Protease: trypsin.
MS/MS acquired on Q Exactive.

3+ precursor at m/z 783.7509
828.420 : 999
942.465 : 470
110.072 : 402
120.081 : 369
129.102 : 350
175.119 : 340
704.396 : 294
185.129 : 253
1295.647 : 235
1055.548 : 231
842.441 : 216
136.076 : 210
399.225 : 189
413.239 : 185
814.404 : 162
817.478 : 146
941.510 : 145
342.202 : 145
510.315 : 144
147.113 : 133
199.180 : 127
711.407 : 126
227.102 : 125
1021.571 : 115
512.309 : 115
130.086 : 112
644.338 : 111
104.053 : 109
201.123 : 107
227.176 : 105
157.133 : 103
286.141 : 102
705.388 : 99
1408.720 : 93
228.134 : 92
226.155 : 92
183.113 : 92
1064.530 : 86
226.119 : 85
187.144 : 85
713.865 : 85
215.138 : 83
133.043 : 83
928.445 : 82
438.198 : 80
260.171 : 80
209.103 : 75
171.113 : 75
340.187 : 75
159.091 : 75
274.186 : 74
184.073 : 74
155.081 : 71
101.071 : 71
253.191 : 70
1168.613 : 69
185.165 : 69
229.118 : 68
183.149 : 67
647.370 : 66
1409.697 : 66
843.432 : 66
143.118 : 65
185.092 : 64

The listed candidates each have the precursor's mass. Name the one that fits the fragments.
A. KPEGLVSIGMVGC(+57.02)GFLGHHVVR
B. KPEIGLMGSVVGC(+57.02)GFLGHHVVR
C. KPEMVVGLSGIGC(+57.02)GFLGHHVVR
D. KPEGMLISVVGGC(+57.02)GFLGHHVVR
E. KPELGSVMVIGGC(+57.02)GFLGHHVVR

E, KPELGSVMVIGGC(+57.02)GFLGHHVVR. Matching b and y ions: 9 for A, 8 for B, 10 for C, 9 for D and 13 for E.

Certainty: 0.99
Marked peaks: 104.053 is immonium M | 110.072 is immonium H | 120.081 is immonium F | 133.043 is immonium C(cam) | 175.119 is y1 | 226.155 is b2 | 228.134 is internal-IGG | 274.186 is y2 | 340.187 is internal-PEL | 510.315 is y4 | 647.370 is y5 | 704.396 is y6 | 711.407 is b7 | 817.478 is y7 | 842.441 is b8 | 843.432 is b17-NH3 2+ | 941.510 is b9 | 1021.571 is y9 | 1295.647 is y12 | 1408.720 is y13